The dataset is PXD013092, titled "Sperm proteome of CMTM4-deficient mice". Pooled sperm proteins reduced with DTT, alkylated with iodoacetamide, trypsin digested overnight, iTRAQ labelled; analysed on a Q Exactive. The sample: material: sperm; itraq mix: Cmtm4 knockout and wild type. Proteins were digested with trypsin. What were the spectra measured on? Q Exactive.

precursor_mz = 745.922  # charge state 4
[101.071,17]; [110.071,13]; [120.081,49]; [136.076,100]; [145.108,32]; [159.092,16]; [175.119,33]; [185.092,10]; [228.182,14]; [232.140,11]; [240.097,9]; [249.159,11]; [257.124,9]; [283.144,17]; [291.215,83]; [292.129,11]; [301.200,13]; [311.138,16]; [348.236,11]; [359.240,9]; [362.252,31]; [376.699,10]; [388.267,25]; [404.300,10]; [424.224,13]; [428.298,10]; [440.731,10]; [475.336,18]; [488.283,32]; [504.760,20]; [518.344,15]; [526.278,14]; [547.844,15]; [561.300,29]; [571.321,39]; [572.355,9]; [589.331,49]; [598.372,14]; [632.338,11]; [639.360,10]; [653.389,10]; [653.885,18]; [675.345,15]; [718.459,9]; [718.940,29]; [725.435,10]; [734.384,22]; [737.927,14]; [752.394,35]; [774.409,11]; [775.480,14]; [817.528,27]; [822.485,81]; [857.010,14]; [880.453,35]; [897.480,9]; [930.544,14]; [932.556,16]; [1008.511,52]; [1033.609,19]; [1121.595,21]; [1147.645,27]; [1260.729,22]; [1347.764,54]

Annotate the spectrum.
101.071 [imm Q], 120.081 [imm F], 136.076 [imm Y], 145.108 [tag ion], 185.092 [int PS], 257.124 [int QQ], 283.144 [int FY-CO], 291.215 [y1], 292.129 [int YQ], 311.138 [int FY], 359.240 [b2], 362.252 [y2], 424.224 [int LFY], 475.336 [y3], 488.283 [b3], 547.844 [y7(2+)], 571.321 [b4-H2O], 589.331 [b4], 598.372 [y8(2+)], 653.389 [y9-H2O(2+)], 653.885 [y9-NH3(2+)], 718.940 [y10(2+)], 725.435 [y5], 734.384 [b5-H2O], 752.394 [b5], 775.480 [y11(2+)], 822.485 [y6], 857.010 [y12(2+)], 880.453 [b6], 930.544 [y13(2+)], 1008.511 [b7], 1121.595 [b8]

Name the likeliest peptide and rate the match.
#1 (+144.10)-TLETYQQLFYLLQTK(+144.10)PSYLAK(+144.10) (high)

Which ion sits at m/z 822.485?
The peak at m/z 822.485 is assigned to y6, which represents the last 6 residues (PSYLAK), charge 1+.